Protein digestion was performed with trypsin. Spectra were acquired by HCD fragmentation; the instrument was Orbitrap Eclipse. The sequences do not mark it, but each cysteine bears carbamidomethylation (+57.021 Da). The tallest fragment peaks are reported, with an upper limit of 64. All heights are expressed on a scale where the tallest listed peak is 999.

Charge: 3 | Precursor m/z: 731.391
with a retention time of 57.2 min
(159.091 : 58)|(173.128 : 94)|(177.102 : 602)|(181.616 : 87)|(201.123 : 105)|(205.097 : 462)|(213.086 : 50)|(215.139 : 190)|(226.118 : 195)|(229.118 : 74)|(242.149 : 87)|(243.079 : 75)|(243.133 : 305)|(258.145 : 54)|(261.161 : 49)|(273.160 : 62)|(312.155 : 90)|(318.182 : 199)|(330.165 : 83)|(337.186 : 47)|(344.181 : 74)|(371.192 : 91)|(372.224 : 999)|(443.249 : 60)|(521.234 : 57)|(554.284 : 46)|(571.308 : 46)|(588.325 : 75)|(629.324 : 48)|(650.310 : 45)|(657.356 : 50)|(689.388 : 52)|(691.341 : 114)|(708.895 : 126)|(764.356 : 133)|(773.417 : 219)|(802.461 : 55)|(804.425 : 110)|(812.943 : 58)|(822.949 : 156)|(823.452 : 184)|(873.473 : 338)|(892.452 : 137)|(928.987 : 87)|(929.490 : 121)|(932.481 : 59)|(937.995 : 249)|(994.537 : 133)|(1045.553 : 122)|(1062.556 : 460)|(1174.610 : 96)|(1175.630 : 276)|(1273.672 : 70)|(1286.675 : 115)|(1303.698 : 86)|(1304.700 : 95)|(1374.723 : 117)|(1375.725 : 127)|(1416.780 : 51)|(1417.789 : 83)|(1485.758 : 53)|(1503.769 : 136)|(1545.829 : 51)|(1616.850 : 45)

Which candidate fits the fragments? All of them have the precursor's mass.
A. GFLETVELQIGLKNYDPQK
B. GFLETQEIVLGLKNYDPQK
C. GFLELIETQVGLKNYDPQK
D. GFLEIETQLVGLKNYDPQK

Candidate A.

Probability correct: 99%
Ion assignments: 173.128 int. TV-28, 177.102 a2, 201.123 int. TV, 205.097 b2, 213.086 int. DP, 215.139 int. LE-28, 226.118 int. PQ, 229.118 int. VE, 242.149 int. LQ, 243.133 int. LE, 258.145 y2-17, 261.161 int. FL, 312.155 int. ETV-18, 318.182 b3, 330.165 int. ETV, 344.181 int. LET, 371.192 int. ELQ, 372.224 y3, 443.249 int. LETV, 521.234 int. KNYD, 588.325 y10^2, 629.324 b6-18, 650.310 y5, 708.895 y12^2, 764.356 y6, 773.417 y13^2, 822.949 y14^2, 823.452 y14^2 M+1, 873.473 y15^2, 892.452 y7, 928.987 y16-18^2, 929.490 y16-17^2, 937.995 y16^2, 994.537 y17^2, 1062.556 y9, 1175.630 y10, 1286.675 y11-17, 1303.698 y11, 1304.700 y11 M+1, 1416.780 y12, 1417.789 y12 M+1, 1545.829 y13